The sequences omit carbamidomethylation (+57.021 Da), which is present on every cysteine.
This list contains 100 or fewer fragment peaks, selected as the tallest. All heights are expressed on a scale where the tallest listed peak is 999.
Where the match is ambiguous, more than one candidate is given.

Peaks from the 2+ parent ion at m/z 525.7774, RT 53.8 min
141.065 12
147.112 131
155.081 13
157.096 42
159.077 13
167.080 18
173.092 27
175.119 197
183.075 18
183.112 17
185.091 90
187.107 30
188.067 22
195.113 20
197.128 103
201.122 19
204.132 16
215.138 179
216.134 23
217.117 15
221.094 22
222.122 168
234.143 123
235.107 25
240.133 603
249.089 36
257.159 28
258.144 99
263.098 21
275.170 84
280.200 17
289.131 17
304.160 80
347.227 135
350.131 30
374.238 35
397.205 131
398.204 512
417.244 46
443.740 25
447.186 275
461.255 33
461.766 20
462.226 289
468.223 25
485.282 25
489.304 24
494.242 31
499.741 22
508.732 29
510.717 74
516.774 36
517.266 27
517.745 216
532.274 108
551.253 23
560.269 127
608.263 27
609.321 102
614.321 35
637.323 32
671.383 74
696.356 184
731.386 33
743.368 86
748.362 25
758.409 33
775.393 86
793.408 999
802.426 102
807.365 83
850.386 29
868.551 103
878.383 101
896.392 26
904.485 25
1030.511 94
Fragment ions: y1 147.112 | y2 234.143 | y3 347.227 | y5 609.321 | y6 696.356 | y7 793.408 | y7++ 397.205 | y8++ 461.255 | b2 258.144 | y2-H2O 216.134 | y2-NH3 217.117 | y7-H2O 775.393 | y8-NH3 904.485 | b2-H2O 240.133 | precursor-H2O++ 516.774 | precursor-NH3++ 517.266 | SFD internal 350.131 | PSFD internal 447.186 | PSFDL internal 560.269
Shortlist: {"EKPSFDLSK": "99%"}
Mods: none
Molecular formula: C47H75N11O16
Precursor neutral mass: 1049.540 Da

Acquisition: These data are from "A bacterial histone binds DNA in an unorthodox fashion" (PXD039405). Sample conditions: organism: Bdellovibrio bacteriovorus; material: cells; extract: whole cell extract; method: Q Exactive, HCD, 120 min gradient. Proteins were subjected to digestion with trypsin. Fragmented using HCD.